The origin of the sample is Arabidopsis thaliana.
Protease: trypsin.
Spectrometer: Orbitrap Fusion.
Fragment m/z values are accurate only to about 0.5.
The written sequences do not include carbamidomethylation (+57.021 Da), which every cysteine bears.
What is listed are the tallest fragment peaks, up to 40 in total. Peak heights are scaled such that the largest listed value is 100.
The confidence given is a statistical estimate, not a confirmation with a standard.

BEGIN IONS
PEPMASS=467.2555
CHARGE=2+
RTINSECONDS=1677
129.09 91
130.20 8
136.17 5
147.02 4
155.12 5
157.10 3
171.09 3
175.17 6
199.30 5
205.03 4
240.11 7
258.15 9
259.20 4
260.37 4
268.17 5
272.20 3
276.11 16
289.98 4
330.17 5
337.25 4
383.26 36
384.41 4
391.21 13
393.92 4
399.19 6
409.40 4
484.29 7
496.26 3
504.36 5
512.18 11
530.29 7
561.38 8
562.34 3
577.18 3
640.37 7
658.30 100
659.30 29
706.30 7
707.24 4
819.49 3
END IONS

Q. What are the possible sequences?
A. FKPGIDEK (prob. 99%)

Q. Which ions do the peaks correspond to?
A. 129.09 = y1-H2O, 147.02 = y1, 258.15 = b2-H2O or y2-H2O, 276.11 = y2 or b2, 391.21 = y3, 504.36 = y4, 561.38 = y5, 562.34 = y5 isotope, 658.30 = y6, 659.30 = y6 isotope

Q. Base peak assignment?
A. The ion observed at m/z 658.30 is y6. It represents the last 6 residues (PGIDEK), charge 1+.

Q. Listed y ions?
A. y1, y3, y4, y5 and y6.